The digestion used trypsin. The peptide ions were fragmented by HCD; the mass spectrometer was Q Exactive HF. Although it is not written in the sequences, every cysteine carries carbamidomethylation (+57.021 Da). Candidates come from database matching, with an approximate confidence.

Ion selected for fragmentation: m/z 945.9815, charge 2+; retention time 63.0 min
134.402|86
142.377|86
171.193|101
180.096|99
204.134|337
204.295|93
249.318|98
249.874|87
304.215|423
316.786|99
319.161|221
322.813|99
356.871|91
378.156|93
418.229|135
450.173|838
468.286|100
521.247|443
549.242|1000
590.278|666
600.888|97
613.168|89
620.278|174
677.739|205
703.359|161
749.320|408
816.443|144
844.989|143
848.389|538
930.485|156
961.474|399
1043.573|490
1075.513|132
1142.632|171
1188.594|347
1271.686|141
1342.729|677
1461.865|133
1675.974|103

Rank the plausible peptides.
{"(pyro)-QSHNVAEVLNLIGDVDGK": "99%"}

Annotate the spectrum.
204.13 [y2+] | 319.16 [y3+] | 418.23 [y4+] | 450.17 [b4+] | 521.25 [a5+] | 549.24 [b5+] | 590.28 [y6+] | 620.28 [b6+] | 703.36 [y7+] | 749.32 [b7+] | 816.44 [y8+] | 848.39 [b8+] | 930.49 [y9+] | 961.47 [b9+] | 1043.57 [y10+] | 1075.51 [b10+] | 1142.63 [y11+] | 1188.59 [b11+] | 1271.69 [y12+] | 1342.73 [y13+]

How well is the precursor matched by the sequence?
From the calculated m/z, 945.9814, an error of +0.1 ppm follows.

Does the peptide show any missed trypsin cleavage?
None present.

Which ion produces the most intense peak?
The peak at m/z 549.242 belongs to b5+, i.e. the first 5 residues (QSHNV), charge 1+.